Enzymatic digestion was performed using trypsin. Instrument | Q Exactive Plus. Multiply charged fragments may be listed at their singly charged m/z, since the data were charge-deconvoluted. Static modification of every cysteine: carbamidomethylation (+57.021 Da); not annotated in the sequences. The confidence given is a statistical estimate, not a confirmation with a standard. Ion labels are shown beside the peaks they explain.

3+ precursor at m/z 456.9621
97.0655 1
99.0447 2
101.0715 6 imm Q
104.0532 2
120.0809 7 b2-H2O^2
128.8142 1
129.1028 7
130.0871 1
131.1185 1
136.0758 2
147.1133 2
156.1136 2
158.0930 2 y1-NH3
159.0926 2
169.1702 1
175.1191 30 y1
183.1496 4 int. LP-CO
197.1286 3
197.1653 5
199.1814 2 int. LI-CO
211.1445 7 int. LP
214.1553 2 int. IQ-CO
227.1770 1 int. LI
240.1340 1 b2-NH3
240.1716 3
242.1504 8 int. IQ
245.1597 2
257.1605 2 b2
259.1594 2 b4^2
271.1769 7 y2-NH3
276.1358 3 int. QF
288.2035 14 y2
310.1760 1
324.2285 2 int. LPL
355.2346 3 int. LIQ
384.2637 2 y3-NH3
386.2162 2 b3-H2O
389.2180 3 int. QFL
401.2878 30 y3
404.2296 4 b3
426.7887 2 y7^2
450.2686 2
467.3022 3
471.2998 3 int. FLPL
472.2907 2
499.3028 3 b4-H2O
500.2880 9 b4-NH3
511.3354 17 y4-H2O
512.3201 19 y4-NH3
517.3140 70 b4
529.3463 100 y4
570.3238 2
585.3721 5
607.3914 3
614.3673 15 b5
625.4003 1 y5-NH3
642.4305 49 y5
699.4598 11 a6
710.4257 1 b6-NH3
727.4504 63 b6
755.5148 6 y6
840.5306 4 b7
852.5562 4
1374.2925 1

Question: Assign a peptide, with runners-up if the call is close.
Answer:
* KQFLPLIQLLR, probability 0.99